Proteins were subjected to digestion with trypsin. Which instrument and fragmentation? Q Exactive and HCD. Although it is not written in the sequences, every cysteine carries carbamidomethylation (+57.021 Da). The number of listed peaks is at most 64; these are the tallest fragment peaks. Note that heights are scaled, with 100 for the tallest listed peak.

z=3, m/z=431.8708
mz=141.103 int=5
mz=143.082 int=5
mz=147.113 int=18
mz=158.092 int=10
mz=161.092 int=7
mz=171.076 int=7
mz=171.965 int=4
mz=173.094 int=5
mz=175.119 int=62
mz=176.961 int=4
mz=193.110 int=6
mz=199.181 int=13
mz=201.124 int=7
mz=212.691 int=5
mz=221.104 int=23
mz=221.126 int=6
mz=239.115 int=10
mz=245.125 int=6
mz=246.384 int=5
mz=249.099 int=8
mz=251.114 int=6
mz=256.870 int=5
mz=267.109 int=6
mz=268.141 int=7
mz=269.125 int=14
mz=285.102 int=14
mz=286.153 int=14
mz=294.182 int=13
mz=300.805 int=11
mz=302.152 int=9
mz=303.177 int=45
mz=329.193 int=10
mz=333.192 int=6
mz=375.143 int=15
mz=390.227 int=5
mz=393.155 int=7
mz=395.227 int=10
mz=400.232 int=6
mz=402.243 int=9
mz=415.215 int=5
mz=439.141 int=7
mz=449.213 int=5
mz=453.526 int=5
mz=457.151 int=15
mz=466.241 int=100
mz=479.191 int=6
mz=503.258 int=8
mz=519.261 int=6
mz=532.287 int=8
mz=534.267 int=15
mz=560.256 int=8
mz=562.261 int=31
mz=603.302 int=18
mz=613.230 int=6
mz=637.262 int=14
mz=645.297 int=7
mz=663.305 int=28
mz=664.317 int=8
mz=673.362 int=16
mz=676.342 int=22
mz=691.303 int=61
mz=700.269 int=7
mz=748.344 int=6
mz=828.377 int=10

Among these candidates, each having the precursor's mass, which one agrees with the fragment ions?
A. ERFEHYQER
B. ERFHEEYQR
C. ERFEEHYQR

C = ERFEEHYQR. Count of matched b and y ions: 4 for A, 6 for B and 9 for C.

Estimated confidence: 99%
Identified fragments:
y1+: 175.12
y2+: 303.18
y3+: 466.24
y4+: 603.30
y4++: 302.15
b2+: 286.15
b4+: 562.26
b5+: 691.30
b6+: 828.38
y1-NH3+: 158.09
y3-NH3+: 449.21
b2-H2O+: 268.14
b2-NH3+: 269.13
b3-H2O+: 415.22
a4+: 534.27
a5+: 663.31
internal-EH-CO: 239.12
internal-EH-H2O: 249.10
internal-EH: 267.11